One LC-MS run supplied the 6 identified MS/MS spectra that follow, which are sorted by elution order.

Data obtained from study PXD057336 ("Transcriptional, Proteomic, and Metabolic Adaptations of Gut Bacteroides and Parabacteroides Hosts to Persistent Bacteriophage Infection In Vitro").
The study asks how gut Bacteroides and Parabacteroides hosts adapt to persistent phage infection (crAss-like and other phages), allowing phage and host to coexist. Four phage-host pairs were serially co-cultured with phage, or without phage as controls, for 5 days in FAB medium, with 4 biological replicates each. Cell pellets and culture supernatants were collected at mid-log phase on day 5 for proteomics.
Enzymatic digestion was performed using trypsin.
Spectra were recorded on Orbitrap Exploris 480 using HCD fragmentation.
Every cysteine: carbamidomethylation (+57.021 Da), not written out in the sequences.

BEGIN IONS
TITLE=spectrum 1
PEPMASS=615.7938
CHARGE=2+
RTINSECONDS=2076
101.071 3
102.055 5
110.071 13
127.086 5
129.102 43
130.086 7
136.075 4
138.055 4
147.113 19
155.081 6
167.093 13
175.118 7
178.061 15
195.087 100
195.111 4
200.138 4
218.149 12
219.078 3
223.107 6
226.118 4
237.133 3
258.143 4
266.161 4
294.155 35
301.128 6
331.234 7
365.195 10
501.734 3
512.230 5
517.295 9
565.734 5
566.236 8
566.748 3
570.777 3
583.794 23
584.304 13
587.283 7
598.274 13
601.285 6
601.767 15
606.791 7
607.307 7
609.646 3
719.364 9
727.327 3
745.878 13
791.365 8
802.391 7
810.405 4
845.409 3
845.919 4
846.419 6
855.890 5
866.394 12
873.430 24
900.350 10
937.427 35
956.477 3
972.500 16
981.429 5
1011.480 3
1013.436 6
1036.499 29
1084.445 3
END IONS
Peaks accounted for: 102.06: immonium E; 110.07: immonium H; 129.10: y1-H2O; 130.09: y1-NH3; 147.11: y1; 167.09: a2; 195.09: b2; 200.14: y2-H2O; 218.15: y2; 219.08: AM(ox) internal; 237.13: HV internal; 266.16: a3; 294.16: b3; 331.23: y3; 365.20: b4; 512.23: b5; 517.30: y5; 583.79: precursor-CH4SO(2+); 587.28: y11(2+); 606.79: precursor-H2O(2+); 719.36: y7; 802.39: y8-CH4SO; 866.39: y8; 873.43: y9-CH4SO; 900.35: b9; 937.43: y9; 972.50: y10-CH4SO; 1013.44: b10; 1036.50: y10
Shortlist:
1) GHVAM(ox)SDGEIAK (confidence 0.99)
Formula: C50H83N15O19S
Mass error: +1.6 ppm
Source protein: S-adenosylmethionine synthase (metK, A0A415NB43)

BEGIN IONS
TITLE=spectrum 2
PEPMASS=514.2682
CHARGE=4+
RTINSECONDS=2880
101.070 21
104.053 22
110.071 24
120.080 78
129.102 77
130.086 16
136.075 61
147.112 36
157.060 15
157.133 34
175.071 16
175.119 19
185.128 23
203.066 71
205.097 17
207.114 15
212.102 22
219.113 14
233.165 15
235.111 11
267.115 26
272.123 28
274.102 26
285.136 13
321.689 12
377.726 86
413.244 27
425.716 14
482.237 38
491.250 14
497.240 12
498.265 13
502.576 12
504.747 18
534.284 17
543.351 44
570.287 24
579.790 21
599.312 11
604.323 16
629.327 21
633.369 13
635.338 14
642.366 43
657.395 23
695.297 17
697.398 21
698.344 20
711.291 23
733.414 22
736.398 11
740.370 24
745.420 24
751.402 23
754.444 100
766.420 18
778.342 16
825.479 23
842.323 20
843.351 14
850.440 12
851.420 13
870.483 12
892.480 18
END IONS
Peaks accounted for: 129.10: y1-H2O; 130.09: y1-NH3; 136.08: immonium Y; 147.11: y1; 498.27: y9(2+); 570.29: b6; 579.79: y10(2+); 629.33: y11(2+); 698.34: b8
Shortlist:
1) KPTDGAAGVVYYTDKNVAGK (confidence 0.90)
Formula: C91H144N24O30
Mass error: -2.1 ppm

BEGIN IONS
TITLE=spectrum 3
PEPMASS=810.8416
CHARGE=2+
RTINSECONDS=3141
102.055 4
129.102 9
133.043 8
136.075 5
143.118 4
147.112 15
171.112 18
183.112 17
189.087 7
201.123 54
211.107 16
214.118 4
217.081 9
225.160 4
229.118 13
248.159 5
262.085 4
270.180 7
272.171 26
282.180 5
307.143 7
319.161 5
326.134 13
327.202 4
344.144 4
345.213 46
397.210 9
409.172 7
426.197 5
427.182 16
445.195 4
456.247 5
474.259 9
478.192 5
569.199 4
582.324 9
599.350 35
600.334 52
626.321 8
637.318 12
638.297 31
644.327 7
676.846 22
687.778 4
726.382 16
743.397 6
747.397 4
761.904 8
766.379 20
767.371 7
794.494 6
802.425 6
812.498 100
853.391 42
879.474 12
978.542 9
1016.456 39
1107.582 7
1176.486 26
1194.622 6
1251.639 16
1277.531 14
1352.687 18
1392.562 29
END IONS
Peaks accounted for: 102.06: a1; 129.10: y1-H2O; 133.04: immonium C(cam); 136.08: immonium Y; 147.11: y1; 201.12: a2; 211.11: b2-H2O; 229.12: b2; 248.16: y2; 326.13: b3-H2O; 327.20: y3-H2O; 344.14: b3; 345.21: y3; 427.18: b4-H2O; 445.20: b4; 456.25: y4-H2O; 474.26: y4; 637.32: y5; 687.78: y11-H2O(2+); 853.39: y7; 1016.46: y8; 1176.49: y9; 1277.53: y10; 1392.56: y11
Shortlist:
1) EVDTCYSEYEPTK (confidence 0.99)
Formula: C69H101N15O28S
Mass error: +1.6 ppm
Source protein: Isoleucine--tRNA ligase (ileS, A0A6N2TT18)
Probably co-isolated: VAVTGSEVLKPAYCK (2+), giving 171.11: b2; 270.18: b3; 307.14: y2; 638.30: y5; 644.33: b7; 743.40: b8; 879.47: y7; 978.54: y8; 1107.58: y9; 1194.62: y10; 1251.64: y11; 1352.69: y12

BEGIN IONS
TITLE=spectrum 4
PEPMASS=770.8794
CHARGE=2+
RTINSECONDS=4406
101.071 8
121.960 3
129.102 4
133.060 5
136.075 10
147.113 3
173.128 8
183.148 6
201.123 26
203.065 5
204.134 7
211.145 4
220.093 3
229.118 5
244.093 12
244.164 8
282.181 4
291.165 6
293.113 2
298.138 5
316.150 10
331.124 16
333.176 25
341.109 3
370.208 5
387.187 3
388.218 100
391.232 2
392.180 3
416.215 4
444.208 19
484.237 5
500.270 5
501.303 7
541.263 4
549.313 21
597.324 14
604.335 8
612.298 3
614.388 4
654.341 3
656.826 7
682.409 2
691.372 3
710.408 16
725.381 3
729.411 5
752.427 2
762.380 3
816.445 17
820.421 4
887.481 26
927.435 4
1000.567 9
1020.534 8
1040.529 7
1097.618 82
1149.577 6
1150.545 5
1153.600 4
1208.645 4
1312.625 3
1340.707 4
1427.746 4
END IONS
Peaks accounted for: 129.10: y1-H2O; 136.08: immonium Y; 147.11: y1; 201.12: a2; 229.12: b2; 244.16: y2; 391.23: y3; 392.18: b3; 656.83: y11(2+); 691.37: y6; 762.38: precursor-NH3(2+); 820.42: y7; 1020.53: y9; 1149.58: y10; 1150.55: b10; 1312.63: y11
Shortlist:
1) DLYESIEKGDFPK (confidence 0.99)
Formula: C70H105N15O24
Mass error: -0.9 ppm
Probably co-isolated: ISDQPIASDLIPSGK (2+), giving 204.13: y2; 291.17: y3; 316.15: b3; 388.22: y4; 444.21: b4; 501.30: y5; 541.26: b5; 614.39: y6; 654.34: b6; 725.38: b7; 729.41: y7; 816.45: y8; 887.48: y9; 927.44: b9; 1000.57: y10; 1040.53: b10; 1097.62: y11; 1153.60: b11; 1340.71: y13

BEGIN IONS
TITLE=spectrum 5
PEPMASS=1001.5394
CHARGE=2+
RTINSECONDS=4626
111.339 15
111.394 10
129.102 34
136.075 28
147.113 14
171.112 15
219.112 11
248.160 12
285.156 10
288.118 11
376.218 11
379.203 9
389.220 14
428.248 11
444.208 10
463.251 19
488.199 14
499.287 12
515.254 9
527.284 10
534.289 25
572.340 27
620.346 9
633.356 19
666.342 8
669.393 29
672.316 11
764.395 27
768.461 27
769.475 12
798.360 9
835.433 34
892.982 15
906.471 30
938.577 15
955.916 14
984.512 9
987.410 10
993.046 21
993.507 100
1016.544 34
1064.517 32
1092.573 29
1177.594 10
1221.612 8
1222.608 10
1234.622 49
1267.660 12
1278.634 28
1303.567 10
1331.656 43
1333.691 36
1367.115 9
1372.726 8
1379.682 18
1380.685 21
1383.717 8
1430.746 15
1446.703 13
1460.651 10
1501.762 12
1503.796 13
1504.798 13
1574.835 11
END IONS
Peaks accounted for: 129.10: y1-H2O; 147.11: y1; 285.16: GLGG internal; 428.25: b4; 499.29: b5; 572.34: y5; 669.39: b7; 764.40: b16(2+); 768.46: b8; 1064.52: y10; 1177.59: y11; 1234.62: y12; 1333.69: y13; 1430.75: b15; 1503.80: y15; 1504.80: y15 M+1; 1574.84: y16
Shortlist:
1) KIADAGIVGLGGACFPTQVK (confidence 0.90)
Formula: C89H148N24O26S
Mass error: -3.7 ppm
Probably co-isolated: IGVGAENCADKESGAYTGEVSAAMVASTGAK (3+), giving 171.11: b2; 376.22: y4; 463.25: y5; 527.28: b6; 534.29: y6; 633.36: y7; 835.43: y9; 906.47: y10; 993.51: y11; 1092.57: y12; 1221.61: y13; 1278.63: y14; 1379.68: y15

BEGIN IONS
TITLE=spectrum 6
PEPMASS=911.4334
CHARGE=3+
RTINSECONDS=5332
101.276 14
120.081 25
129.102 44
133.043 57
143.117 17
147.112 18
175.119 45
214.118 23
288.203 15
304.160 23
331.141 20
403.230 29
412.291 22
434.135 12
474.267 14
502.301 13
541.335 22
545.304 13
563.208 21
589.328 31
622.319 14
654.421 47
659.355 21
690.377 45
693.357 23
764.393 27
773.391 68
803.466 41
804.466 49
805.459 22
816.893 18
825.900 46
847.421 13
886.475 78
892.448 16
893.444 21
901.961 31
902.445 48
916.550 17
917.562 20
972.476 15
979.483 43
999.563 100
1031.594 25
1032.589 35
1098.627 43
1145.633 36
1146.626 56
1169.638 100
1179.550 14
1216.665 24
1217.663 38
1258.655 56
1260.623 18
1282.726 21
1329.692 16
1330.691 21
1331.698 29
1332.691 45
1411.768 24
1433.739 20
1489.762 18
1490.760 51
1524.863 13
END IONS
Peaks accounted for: 120.08: immonium F; 129.10: y1-H2O; 147.11: y1; 214.12: b2; 622.32: y6; 693.36: y7; 764.39: y8; 892.45: y9; 979.48: y10
Shortlist:
1) VNMSILGNHDEAGMGNLSQAAAADFAK (confidence 0.90)
Formula: C114H182N34O40S2
Mass error: +3.3 ppm
Probably co-isolated: GICGTDANNLLTSVVER (2+), giving 175.12: y1; 304.16: y2; 331.14: b3; 403.23: y3; 502.30: y4; 589.33: y5; 690.38: y6; 803.47: y7; 916.55: y8; 1330.69: y12